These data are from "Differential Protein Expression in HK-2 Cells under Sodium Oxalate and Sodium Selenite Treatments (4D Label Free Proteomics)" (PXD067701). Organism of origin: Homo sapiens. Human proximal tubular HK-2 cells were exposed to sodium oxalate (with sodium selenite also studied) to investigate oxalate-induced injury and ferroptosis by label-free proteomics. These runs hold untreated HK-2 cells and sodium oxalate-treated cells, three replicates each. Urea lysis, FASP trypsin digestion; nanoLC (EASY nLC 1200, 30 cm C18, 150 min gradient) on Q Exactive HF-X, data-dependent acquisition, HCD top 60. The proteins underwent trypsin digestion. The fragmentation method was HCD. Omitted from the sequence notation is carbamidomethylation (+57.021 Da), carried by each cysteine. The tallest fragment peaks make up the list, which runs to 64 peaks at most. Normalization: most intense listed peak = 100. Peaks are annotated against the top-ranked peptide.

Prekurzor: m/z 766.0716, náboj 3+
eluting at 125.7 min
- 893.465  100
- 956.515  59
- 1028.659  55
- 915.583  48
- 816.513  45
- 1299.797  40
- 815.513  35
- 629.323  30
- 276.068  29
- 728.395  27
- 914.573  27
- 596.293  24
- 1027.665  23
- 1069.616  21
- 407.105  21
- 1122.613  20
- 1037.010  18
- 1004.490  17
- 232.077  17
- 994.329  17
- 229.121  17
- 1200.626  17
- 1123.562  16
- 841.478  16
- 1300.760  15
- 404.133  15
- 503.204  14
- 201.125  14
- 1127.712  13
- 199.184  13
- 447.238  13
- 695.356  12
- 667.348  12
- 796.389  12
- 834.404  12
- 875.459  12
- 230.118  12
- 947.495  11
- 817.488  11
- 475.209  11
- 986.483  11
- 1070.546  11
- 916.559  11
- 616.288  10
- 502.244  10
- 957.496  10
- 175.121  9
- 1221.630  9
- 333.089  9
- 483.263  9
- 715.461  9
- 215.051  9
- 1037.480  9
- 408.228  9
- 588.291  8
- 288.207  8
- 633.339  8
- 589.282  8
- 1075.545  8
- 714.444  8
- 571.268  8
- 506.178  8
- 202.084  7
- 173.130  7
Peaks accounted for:
408.228: y3
596.293: y5
695.356: y6
796.389: y7
893.465: y8
447.238: y8++
1221.630: y11
229.121: b2
633.339: b6
834.404: b8
947.495: b9
1075.545: b10
875.459: y8-H2O
1004.490: y9-NH3
502.244: b5-H2O
201.125: a2
Top hit: LDFGSLSNLQVTQPTVGMNFK
Assignment confidence: probable
Elemental formula: C102H162N26O32S | Share of listed intensity explained: 25% | Backbone bonds with an ion: 10 of 20 | Source protein: Small ribosomal subunit protein eS17 (RPS17, P08708) | Protein's organism: Homo sapiens | Neutral mass: 2295.193 Da | Termini: one end was not made by the enzyme | Order not shown by the fragments: L1-D2, F3-L6, S7-N8, V11-Q13, G17-M18, N19-K21